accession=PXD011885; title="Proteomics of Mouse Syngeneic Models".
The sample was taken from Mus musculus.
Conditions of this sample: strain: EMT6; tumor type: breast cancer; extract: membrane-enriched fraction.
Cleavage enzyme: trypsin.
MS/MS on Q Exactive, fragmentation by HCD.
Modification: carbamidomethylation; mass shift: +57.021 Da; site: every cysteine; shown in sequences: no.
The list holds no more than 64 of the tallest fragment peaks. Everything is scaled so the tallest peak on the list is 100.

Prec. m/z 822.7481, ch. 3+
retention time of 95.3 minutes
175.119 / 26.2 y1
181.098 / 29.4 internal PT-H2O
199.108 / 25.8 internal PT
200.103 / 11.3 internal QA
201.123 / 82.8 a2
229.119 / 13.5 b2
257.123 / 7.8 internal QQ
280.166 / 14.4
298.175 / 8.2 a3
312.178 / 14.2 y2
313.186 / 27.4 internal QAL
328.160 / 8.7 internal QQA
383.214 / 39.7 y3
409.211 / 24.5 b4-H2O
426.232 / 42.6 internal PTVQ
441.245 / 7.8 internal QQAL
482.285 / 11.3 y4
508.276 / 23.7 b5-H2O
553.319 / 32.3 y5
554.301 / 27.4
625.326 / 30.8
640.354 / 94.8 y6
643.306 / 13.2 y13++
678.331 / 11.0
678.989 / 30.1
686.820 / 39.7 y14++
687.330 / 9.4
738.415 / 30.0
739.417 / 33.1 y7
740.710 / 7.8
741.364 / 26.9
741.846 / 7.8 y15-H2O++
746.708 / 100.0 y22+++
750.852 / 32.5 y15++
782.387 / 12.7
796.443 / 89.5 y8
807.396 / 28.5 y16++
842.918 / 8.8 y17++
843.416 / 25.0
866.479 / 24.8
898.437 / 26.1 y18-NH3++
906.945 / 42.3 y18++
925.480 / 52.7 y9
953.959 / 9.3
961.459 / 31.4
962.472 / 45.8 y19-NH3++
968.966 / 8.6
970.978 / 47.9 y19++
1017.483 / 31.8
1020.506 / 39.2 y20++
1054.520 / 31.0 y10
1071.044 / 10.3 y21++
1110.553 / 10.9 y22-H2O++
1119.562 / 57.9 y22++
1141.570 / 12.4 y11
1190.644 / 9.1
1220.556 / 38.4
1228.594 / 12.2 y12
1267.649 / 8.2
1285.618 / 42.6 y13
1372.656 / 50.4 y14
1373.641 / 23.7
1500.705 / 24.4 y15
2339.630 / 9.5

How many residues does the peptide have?
A total of 24 residues.

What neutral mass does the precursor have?
Taking the proton mass 1.00728 off the m/z and then multiplying by 3 gives 2465.222 Da.

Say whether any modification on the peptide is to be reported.
No, there is none to report.

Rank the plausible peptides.
1. DLPTVQQALQSGSSEEGVSAVAHR 99%